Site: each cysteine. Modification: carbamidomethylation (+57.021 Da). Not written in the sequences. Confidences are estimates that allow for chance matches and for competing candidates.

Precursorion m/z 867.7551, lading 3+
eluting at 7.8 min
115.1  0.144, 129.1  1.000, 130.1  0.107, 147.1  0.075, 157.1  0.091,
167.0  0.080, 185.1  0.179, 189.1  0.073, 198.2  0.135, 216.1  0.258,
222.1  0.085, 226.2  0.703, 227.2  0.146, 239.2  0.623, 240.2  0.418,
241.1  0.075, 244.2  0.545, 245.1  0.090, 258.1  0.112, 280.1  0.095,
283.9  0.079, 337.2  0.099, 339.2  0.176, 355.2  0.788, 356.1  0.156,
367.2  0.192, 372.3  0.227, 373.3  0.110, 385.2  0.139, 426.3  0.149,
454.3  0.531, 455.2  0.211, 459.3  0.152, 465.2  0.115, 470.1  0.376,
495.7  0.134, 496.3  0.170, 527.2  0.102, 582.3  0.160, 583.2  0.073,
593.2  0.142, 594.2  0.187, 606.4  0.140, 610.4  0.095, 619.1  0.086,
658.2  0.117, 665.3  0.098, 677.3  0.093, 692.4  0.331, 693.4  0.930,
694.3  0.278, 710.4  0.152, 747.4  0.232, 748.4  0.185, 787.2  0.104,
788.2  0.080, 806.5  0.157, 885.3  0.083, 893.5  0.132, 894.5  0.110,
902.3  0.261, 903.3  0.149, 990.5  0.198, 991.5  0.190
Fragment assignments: 129.1 = y(1)-H2O or b(2) 2+, 693.4 = y(6), 226.2 = y(2)-H2O, 239.2 = b(2)-H2O, 244.2 = y(2), 692.4 = b(6)-H2O, 694.3 = y(6) iso1, 372.3 = y(3), 990.5 = y(9), 594.2 = b(5)-NH3, 806.5 = y(7), 459.3 = y(4), 710.4 = b(6), 606.4 = y(5), 893.5 = y(8), 465.2 = b(4)-NH3, 337.2 = b(3)-NH3, 147.1 = y(1)
Proposed peptides:
1. QKPQEVPQENGMEDPSISFSKPK with an M+1 precursor: good
Modifications: none
Formula: C112H178N30O39S
Calculated monoisotopic mass: 2599.2588 Da
Share of listed intensity explained: 44%
Neutral mass: 2600.243 Da (M+1 peak)
Order not shown by the fragments: Q1-V6, P7-D14

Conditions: The peptides come from proteins digested with trypsin. Instrument = Orbitrap Fusion Lumos. Low-resolution MS/MS; allow 0.5 m/z on fragment masses.